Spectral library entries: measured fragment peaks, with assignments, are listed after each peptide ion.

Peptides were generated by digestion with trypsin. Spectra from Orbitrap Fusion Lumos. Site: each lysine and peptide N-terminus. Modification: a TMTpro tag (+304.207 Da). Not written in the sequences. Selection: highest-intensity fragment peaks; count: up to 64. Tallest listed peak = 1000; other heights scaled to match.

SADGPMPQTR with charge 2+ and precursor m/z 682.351
    175.119,36 y1
    198.124,14 internal-PQ-CO
    225.044,23
    226.118,45 internal-PQ
    226.814,47
    226.830,43
    232.177,13
    233.181,13
    239.096,17
    259.140,13 y2-NH3
    276.167,16 y2
    299.062,16
    327.167,25 internal-PQT
    364.252,12 a1
    366.696,20
    392.245,41 b1
    441.246,18
    463.284,20 b2
    467.224,29
    484.250,120 y4-NH3
    501.277,65 y4
    578.310,298 b3
    635.332,81 b4
    673.348,32 p-H2O++
    729.369,21 y6
    732.381,20 b5
    742.365,12
    745.550,10
    768.383,15 y7-H2O
    769.365,40 y7-NH3
    786.391,1000 y7
    835.429,55 a6
    863.424,125 b6
    884.390,10 y8-NH3
    901.416,26 y8
    972.454,35 y9
    1059.484,26
    1131.519,26
    1134.526,14
    1160.533,15
    1184.542,20
    1185.531,63
    1201.560,41
    1202.558,437
    1204.558,399
    1206.565,294
    1209.570,42
    1231.555,29
    1233.551,27
Probability: 99%

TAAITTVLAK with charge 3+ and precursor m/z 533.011
    120.080,63
    149.044,71
    167.055,128
    185.091,69
    201.123,26 internal-TV
    221.084,131
    225.042,255
    226.811,43
    226.827,126
    230.169,64
    239.094,445
    274.671,31
    295.102,33
    299.061,204
    305.213,90 cleaved tag
    331.213,79
    355.070,38
    359.029,28
    372.731,194
    376.287,32
    381.736,51
    388.287,71
    404.282,136
    406.261,41 b1
    414.250,304
    420.240,49
    423.255,160
    451.318,573 y1
    477.297,158 b2
    503.349,121
    520.340,19 a3
    521.350,22
    522.355,703 y2
    548.335,1000 b3
    550.387,55
    631.375,14
    633.424,35 a4
    634.389,26
    635.439,396 y3
    661.418,378 b4
    682.388,26
    697.455,37
    718.440,19
    734.509,55 y4
    744.456,159 b5-H2O
    762.374,11
    762.464,88 b5
    774.447,12
    783.385,21
    801.479,15
    819.486,20
    827.493,69
    845.502,245 b6-H2O
    863.512,89 b6
    900.571,10
    905.502,16
    909.510,71
    911.518,68
    925.548,16
    944.570,17 b7-H2O
    945.569,18 b7-H2O isotope
    962.582,20 b7
    1155.632,12
Probability: 99%